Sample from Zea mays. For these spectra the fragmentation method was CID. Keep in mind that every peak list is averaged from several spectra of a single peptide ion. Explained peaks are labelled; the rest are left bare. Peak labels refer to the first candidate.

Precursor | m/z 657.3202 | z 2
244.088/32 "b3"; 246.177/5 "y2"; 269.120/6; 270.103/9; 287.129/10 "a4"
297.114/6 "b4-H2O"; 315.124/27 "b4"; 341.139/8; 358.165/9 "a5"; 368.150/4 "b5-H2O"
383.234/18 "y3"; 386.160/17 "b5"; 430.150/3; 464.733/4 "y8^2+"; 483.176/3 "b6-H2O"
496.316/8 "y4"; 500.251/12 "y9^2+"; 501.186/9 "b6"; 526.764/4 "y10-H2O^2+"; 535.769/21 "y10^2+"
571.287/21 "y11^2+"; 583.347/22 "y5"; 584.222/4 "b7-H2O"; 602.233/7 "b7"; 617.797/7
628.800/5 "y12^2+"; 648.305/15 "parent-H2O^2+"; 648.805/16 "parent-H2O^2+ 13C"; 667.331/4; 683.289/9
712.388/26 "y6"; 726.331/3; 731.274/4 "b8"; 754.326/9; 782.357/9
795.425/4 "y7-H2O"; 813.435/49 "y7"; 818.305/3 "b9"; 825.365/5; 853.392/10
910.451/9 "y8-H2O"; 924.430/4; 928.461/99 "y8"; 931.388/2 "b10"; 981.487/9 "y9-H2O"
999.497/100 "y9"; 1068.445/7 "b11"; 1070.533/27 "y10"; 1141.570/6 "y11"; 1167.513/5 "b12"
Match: GDAAADTESLHVK [0.99]
Elemental formula: C54H88N16O22; Monoisotopic mass: 1312.6259 Da; Cleavages seen: 12 of 12; Stretches of unproven order: none